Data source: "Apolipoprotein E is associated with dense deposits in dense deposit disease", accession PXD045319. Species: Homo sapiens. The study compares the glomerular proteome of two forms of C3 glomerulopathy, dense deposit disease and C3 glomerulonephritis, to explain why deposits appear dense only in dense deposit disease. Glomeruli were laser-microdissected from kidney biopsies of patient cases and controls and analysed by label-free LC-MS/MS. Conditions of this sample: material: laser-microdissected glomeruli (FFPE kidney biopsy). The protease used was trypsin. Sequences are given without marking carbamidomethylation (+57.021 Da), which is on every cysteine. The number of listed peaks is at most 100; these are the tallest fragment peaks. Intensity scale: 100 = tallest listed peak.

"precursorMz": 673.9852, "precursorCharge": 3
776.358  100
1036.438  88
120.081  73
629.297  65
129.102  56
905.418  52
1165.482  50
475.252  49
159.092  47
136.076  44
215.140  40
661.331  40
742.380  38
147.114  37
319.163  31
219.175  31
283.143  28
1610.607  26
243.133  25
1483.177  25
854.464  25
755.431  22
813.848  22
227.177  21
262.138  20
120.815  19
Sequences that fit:
- MGPTELLIEMEDWK[Formyl]GDK (good)
Mods: formylation on K14; Elemental formula: C88H138N20O30S2; Bond coverage: 10 of 16; Precursor neutral mass: 2018.934 Da; Order not fixed by the main ion series: M1-L6, M10-E11
Ion assignments:
| m/z | ion |
|---|---|
| 129.102 | y1-H2O+ |
| 147.114 | y1+ |
| 159.092 | Imm-W |
| 215.140 | int. EL-CO |
| 227.177 | int. LL |
| 243.133 | int. EL |
| 262.138 | y2+ |
| 319.163 | y3+ |
| 475.252 | y4+ |
| 629.297 | b6+ |
| 661.331 | y5+ |
| 742.380 | b7+ |
| 776.358 | y6+ |
| 1036.438 | y8+ |
| 1165.482 | y9+ |